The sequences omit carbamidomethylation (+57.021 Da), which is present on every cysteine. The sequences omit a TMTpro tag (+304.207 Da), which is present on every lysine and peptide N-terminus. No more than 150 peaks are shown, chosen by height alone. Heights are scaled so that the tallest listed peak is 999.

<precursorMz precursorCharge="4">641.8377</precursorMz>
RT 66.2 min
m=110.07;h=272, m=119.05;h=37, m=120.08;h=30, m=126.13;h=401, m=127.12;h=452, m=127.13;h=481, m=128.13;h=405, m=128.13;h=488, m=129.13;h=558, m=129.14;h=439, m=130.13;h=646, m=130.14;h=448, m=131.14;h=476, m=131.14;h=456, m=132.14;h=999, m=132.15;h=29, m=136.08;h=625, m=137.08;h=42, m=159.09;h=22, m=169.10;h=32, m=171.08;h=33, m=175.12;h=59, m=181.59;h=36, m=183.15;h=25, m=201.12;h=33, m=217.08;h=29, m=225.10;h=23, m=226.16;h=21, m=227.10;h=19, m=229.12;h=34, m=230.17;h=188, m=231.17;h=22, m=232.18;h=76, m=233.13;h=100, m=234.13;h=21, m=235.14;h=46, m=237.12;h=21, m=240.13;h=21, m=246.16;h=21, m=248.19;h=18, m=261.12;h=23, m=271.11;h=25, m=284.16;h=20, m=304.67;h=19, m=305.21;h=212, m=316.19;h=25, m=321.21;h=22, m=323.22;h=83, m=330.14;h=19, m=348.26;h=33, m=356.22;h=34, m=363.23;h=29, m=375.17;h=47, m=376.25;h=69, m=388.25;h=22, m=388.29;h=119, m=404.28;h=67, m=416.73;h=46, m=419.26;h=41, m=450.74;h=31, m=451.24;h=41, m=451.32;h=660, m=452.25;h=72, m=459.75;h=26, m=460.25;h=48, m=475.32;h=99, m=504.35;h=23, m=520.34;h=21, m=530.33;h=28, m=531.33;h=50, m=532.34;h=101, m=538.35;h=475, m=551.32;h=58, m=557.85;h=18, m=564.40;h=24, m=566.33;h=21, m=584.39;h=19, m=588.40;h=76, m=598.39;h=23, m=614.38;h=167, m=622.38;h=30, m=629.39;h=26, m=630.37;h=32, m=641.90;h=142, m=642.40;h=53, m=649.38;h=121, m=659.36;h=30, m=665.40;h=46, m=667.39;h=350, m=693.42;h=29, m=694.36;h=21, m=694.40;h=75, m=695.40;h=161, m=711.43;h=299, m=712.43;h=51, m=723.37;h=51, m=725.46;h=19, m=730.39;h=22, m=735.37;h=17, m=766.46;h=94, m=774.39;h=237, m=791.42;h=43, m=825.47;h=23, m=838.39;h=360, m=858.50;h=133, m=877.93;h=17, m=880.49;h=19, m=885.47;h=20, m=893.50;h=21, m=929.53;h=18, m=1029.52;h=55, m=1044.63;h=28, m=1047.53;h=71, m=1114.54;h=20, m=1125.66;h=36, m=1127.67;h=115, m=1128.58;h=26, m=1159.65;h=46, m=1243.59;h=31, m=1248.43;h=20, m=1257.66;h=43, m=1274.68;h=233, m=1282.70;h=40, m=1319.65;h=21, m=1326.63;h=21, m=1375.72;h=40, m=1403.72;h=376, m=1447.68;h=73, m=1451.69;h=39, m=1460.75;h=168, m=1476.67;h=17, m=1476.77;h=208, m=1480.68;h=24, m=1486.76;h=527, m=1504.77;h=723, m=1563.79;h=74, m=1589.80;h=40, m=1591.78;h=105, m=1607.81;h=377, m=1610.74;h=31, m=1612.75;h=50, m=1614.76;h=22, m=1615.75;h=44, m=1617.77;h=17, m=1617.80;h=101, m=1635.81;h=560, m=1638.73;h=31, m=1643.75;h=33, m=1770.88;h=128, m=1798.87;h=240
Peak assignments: 110.07 immonium H, 126.13 tag reporter, 127.12 tag reporter, 127.13 tag reporter, 128.13 tag reporter, 128.13 tag reporter, 129.13 tag reporter, 129.14 tag reporter, 130.13 tag reporter, 130.14 tag reporter, 131.14 tag reporter, 131.14 tag reporter, 132.14 tag reporter, 132.15 tag reporter, 136.08 immonium Y, 137.08 immonium Y iso1, 201.12 internal VE-CO, 217.08 internal ES, 226.16 y1²⁺, 229.12 internal VE, 305.21 cleaved tag, 348.26 a1, 363.23 b4²⁺, 376.25 b1, 451.32 y1, 475.32 b2, 520.34 y2-H2O, 538.35 y2, 588.40 b3, 649.38 y3-H2O, 667.39 y3, 725.46 b4, 766.46 y4, 929.53 y5, 1044.63 b6, 1159.65 b7, 1257.66 b8-NH3, 1274.68 b8, 1375.72 a9, 1403.72 b9, 1476.77 a10, 1486.76 b10-H2O, 1504.77 b10, 1607.81 a11, 1617.80 b11-H2O, 1635.81 b11, 1770.88 a12, 1798.87 b12
First choice: AVIHYRDDETMYVESK - 99%
Mods: only the fixed ones
Chemical formula: C101[13C]14H180N24[15N]4O35S
Intensity explained: 71%
Protein: Actin-related protein 2/3 complex subunit 2 (Arpc2, Q9CVB6)
Protein positions: 142-157
Organism: Mus musculus

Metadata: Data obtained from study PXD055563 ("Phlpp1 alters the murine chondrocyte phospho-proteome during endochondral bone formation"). Species: Mus musculus. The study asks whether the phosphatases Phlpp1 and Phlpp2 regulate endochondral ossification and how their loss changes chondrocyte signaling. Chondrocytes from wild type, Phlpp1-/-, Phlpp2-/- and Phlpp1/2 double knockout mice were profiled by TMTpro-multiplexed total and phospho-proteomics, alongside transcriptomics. Peptides were generated by digestion with trypsin. The measurements were made on Orbitrap Fusion Lumos.